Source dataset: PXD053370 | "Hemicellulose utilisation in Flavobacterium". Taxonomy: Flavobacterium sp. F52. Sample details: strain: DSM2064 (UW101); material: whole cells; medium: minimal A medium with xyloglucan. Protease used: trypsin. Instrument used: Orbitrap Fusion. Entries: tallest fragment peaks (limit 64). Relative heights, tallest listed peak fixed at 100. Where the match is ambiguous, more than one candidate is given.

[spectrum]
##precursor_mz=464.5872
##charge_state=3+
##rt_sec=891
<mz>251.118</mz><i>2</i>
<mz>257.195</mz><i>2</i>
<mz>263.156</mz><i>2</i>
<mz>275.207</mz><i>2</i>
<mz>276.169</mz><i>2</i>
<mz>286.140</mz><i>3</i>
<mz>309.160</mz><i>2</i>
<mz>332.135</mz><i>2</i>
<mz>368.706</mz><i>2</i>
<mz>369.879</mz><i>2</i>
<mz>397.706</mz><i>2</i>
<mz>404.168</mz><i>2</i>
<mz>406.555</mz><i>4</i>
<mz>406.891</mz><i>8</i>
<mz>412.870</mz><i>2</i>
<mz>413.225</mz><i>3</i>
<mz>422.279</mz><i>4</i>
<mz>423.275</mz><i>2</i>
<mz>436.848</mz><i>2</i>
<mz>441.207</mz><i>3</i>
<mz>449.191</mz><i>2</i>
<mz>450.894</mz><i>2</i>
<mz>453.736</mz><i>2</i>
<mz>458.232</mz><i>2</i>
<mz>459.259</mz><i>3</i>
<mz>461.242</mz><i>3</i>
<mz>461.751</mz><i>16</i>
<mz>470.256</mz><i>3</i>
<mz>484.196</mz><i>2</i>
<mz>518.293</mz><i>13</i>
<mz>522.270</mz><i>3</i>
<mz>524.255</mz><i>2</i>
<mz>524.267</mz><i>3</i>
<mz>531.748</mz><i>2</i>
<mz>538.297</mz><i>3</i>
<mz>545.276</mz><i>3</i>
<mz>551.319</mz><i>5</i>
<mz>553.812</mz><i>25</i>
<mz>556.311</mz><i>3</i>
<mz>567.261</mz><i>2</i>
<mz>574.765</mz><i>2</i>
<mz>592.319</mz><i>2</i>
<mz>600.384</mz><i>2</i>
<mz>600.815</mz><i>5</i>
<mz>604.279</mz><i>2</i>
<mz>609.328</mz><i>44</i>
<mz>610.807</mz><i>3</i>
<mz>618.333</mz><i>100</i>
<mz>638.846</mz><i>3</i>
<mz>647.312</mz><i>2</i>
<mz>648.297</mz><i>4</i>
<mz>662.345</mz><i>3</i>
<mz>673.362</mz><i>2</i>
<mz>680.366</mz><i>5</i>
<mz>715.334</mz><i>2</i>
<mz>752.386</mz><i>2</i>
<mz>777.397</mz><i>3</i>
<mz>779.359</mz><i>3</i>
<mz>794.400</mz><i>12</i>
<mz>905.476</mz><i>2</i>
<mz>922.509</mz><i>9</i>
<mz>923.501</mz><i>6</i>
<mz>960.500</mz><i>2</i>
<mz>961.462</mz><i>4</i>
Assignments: [(275.21, "y2 +KK"), (422.28, "y3 +F"), (551.32, "y4 +E"), (680.37, "y5 +E"), (794.40, "y6 +N"), (397.71, "y6²⁺"), (922.51, "y7 +K"), (461.75, "y7²⁺"), (518.29, "y8²⁺ +I"), (553.81, "y9²⁺ +A"), (618.33, "y10²⁺ +E"), (286.14, "b3 +GVE"), (470.26, "b5 +AI"), (257.20, "y2-H2O"), (662.35, "y5-H2O"), (905.48, "y7-NH3"), (609.33, "y10-H2O²⁺"), (276.17, "FK internal")]
Peptide matches: {"GVEAIKNEEFKK": "99%"}
Chemical formula: C62H102N16O20
Calculated mass: 1390.7456 Da
Mass error: -4.2 ppm
Matched intensity: 68%
Bond coverage: 9 of 11
Residues the ladder does not order: G1-V2